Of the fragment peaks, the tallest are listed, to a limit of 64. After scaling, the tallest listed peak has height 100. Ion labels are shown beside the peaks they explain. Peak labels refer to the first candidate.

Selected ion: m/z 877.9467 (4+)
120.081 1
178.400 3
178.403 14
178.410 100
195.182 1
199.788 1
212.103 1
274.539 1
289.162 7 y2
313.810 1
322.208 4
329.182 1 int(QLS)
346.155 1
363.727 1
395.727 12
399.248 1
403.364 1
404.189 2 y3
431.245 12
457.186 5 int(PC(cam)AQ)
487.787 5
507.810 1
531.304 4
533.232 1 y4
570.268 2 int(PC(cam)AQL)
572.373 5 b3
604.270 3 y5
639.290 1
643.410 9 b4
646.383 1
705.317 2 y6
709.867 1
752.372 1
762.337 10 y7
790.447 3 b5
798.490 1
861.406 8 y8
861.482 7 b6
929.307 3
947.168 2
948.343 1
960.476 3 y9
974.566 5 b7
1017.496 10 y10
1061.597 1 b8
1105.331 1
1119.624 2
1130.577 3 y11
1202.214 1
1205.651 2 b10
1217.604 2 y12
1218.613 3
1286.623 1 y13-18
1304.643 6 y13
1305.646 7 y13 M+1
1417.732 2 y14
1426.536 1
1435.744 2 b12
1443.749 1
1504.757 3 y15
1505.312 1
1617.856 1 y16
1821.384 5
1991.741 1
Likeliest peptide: (tmtpro)-PGLAM(ox)ALSGSTEPC(cam)AQLSISSIGVVGTAEDNR
Match confidence: 99%
Mods: a TMTpro tag on the N-terminus, oxidation on M5 and carbamidomethylation on C14; Cleavages seen: 23 of 31; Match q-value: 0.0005; Measured neutral mass: 3507.758 Da; Order taken from the database: P1-L3, G9-S10, T11-E12, P13-Q16, N31-R32

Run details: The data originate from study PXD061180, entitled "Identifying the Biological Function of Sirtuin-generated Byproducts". Biological source: Homo sapiens. Experimental condition: strain: HCT116; material: cell lysate; extract: soluble fraction after 48-58 °C heat gradient; multiplexed treatments: water control, O-acetyl-ADP-ribose, ADP-ribose, nicotinamide, NAD, AMP (1 mM each). Proteins were cut into peptides with trypsin. Which instrument and fragmentation? Orbitrap Fusion Lumos and HCD.